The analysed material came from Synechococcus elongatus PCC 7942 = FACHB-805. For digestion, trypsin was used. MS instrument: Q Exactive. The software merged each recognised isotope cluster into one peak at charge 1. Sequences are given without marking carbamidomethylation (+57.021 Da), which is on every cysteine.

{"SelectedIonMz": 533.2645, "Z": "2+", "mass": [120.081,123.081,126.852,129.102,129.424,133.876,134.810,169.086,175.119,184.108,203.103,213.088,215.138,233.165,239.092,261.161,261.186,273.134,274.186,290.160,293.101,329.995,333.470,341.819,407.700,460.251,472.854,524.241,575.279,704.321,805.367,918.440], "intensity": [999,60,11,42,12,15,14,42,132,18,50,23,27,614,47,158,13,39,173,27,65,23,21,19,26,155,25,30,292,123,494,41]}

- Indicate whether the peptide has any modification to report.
  Yes, record deamidation on N5.

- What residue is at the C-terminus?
  R, arginine.

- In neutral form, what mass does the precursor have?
  A neutral mass of 1064.514 Da follows from (m/z − 1.00728) × 2.

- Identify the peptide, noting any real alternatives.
  FLTEN[Deamidated]GEVR
Assignment confidence: secure, 99%
Also possible: none found

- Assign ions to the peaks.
  120.08 Imm-F | 175.12 y1+ | 215.14 internal LT | 233.17 a2+ | 261.16 b2+ | 274.19 y2+ | 460.25 y4+ | 575.28 y5+ | 704.32 y6+ | 805.37 y7+ | 918.44 y8+

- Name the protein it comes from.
  FHA domain containing protein (Synpcc7942_0565, Q31QS2), residues 136 to 144.

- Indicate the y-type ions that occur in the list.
  y1, y2, y4, y5, y6, y7 and y8.

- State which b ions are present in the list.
  b2.